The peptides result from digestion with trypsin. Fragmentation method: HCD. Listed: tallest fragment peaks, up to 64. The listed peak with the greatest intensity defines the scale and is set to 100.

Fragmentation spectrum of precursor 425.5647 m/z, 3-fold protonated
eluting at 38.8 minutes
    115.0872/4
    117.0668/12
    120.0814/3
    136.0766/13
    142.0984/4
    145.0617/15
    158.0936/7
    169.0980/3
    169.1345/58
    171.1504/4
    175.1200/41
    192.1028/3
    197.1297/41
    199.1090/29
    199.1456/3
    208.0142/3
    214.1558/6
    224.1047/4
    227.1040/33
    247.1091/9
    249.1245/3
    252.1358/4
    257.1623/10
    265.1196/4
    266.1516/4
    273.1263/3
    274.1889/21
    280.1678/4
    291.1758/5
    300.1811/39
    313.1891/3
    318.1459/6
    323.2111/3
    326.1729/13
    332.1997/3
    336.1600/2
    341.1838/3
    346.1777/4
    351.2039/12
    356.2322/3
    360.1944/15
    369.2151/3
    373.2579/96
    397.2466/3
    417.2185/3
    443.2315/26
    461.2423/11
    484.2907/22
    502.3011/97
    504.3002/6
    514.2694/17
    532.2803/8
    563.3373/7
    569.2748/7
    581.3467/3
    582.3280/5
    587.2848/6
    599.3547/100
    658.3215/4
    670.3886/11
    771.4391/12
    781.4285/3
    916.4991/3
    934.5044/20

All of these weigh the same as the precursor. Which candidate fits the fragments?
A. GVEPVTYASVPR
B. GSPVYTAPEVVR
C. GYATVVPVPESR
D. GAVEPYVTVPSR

The answer is GSPVYTAPEVVR, option B.

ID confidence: 99%
Matched peaks: a2 (117.07) | immonium Y (136.08) | b2 (145.06) | y1-NH3 (158.09) | internal AP (169.10) | internal PV-CO (169.13) | internal VV-CO (171.15) | y1 (175.12) | internal PV (197.13) | internal PE-CO (199.11) | internal VV (199.15) | b3-H2O (224.10) | internal PE (227.10) | internal YT-H2O (247.11) | y2-NH3 (257.16) | internal YT (265.12) | y2 (274.19) | y5-H2O²⁺ (291.18) | y5²⁺ (300.18) | a4 (313.19) | internal YTA-H2O (318.15) | internal PEV (326.17) | internal YTA (336.16) | b4 (341.18) | y3-NH3 (356.23) | internal PVY (360.19) | y3 (373.26) | internal PVYT (461.24) | y4-H2O (484.29) | y4 (502.30) | internal PVYTA (532.28) | y5-H2O (581.35) | y5-NH3 (582.33) | b6-H2O (587.28) | y5 (599.35) | b7-H2O (658.32) | y6 (670.39) | y7 (771.44) | y8-H2O (916.50) | y8 (934.50)